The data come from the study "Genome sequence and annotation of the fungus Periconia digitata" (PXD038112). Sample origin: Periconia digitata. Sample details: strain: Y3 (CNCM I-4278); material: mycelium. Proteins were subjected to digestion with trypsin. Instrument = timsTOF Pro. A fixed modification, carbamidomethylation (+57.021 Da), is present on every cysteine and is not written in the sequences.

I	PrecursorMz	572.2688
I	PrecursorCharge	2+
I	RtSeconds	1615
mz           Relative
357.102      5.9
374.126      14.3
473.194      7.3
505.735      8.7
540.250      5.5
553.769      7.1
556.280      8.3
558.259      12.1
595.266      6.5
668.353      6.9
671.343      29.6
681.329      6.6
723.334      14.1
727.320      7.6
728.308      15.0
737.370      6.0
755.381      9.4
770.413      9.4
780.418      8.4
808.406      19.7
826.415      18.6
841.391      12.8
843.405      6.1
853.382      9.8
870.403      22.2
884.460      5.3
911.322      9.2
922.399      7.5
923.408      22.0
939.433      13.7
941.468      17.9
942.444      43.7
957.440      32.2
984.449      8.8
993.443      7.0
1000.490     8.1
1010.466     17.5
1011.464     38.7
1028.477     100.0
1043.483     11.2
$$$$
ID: SDGNVIHFSAP (prob. 99%)
Chemical formula: C50H74N14O17
Calculated mass: 1142.5356 Da
Share of listed intensity explained: 52%
Bond coverage: 9 of 10
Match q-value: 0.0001
From protein: Nascent polypeptide-associated complex subunit beta (PDIGIT_LOCUS12400, A0A9W4UM73)
Position in protein: 89-99
Observed mass: 1142.523 Da
Termini: one end was not made by the enzyme
Residues whose order the peaks leave open: S1-D2
Interpreted peaks:
357.102	b4-NH3
374.126	b4
473.194	b5
505.735	b10-H2O^2
540.250	y5-H2O
558.259	y5
671.343	y6
723.334	b7
770.413	y7
853.382	b8-NH3
870.403	b8
884.460	y8
939.433	b9-H2O
941.468	y9
957.440	b9
1010.466	b10-H2O
1028.477	b10